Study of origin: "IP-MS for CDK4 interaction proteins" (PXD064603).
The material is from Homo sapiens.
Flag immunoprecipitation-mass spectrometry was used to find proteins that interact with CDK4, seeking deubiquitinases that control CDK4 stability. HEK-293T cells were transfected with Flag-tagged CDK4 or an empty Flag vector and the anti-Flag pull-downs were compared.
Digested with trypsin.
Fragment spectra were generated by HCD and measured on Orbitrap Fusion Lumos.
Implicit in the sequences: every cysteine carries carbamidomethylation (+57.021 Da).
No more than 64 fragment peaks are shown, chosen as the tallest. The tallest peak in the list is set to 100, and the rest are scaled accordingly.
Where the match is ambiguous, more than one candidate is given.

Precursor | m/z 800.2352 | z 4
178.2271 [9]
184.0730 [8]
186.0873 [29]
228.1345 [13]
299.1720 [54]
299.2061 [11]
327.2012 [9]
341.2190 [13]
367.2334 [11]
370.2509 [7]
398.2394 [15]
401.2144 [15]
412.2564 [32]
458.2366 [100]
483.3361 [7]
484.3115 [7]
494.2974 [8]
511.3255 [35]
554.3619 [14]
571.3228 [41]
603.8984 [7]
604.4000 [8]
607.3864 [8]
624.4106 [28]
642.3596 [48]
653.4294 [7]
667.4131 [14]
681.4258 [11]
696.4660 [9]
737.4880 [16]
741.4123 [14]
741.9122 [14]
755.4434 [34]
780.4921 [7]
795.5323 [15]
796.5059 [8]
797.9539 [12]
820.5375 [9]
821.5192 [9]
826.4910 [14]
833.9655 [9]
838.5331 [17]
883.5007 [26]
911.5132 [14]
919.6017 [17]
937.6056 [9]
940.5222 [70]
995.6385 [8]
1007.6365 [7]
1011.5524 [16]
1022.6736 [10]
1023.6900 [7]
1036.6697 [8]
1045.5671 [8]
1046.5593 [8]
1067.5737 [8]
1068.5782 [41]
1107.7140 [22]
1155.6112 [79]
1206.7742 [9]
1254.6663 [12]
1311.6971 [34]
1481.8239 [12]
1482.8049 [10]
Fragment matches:
401.21 y3 +PER
458.24 y4 +G
571.32 y5 +L
642.36 y6 +A
755.44 y7 +L
826.49 y8 +A
883.50 y9 +G
940.52 y10 +G
1011.55 y11 +A
1068.58 y12 +G
1155.61 y13 +S
1254.67 y14 +V
1311.70 y15 +G
1481.82 y17 +GL
741.41 y17^2
797.95 y18^2 +L
911.51 y21^2 +GVA
186.09 b2 +AN
299.17 b3 +L
412.26 b4 +L
511.33 b5 +V
624.41 b6 +L
737.49 b7 +L
838.53 b8 +T
937.61 b9 +V
1036.67 b10 +V
1107.71 b11 +A
1206.77 b12 +V
494.30 b5-17
607.39 b6-17
820.54 b8-18
821.52 b8-17
919.60 b9-18
228.13 int NL
327.20 int VVAG
341.22 int NLL
741.91 y17^2 M+1
Possible identities:
1. ANLLVLLTVVAVVAGVALGLGVSGAGGALALGPER	0.90
Modified residues: none; Error: +6.4 ppm; Cleavages seen: 27 of 34; Taxon: Homo sapiens; Neutral mass: 3196.912 Da; Residues whose order the peaks leave open: A1-N2, V13-A14, G15-A17, G19-L20, P33-R35